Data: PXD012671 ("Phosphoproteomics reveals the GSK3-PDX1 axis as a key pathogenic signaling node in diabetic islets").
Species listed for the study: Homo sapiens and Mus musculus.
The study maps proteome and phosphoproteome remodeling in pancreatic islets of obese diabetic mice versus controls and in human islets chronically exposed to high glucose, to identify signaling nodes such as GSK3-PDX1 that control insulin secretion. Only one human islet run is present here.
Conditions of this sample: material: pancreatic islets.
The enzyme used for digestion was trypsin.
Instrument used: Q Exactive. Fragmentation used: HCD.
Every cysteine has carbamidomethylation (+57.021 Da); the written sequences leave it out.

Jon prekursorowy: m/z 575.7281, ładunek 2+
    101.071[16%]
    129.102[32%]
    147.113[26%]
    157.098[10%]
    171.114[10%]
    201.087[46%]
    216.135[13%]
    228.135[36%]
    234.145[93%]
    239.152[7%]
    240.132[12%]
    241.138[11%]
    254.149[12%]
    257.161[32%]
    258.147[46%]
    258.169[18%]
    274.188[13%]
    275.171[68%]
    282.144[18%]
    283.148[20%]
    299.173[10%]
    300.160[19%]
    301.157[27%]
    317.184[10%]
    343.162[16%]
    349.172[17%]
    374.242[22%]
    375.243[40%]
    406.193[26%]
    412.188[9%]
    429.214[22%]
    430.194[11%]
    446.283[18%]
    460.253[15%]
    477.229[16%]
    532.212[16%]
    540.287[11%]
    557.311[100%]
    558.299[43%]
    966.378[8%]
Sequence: SPDNEDSGDSK - secure, 99%
Molecular formula: C43H67N13O24
Mass error: -0.5 ppm
Share of listed intensity explained: 23%
Protein's organism: Homo sapiens
Precursor neutral mass: 1149.442 Da
Residues whose order the peaks leave open: P2-S7
Fragment assignments: y1 (147.11) | y2 (234.15) | y3 (349.17) | y4 (406.19) | y10^2 (532.21) | y1-H2O (129.10) | y2-H2O (216.14) | a2 (157.10)